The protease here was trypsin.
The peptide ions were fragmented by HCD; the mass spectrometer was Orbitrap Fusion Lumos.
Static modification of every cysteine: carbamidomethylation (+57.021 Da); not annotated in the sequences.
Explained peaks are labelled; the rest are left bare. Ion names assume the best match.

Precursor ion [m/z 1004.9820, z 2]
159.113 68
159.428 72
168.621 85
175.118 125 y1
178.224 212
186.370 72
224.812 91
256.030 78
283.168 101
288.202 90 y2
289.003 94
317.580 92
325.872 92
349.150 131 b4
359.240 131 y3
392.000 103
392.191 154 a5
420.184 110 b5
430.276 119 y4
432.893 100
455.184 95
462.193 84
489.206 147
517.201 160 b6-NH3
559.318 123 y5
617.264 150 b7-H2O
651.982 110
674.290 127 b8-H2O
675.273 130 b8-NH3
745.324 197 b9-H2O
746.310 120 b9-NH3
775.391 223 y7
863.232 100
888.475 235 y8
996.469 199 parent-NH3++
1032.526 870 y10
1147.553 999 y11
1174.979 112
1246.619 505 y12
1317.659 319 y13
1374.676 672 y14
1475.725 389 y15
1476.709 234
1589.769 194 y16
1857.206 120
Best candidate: AGYGANTGAVDGSLSEEAALR, 0.99
Modified residues: none
Elemental formula: C83H133N25O33
Precursor mass error: -0.2 ppm
Intensity explained: 74%
Termini: one end was not made by the enzyme
Order taken from the database: A1-G4, G12-S13, S15-E16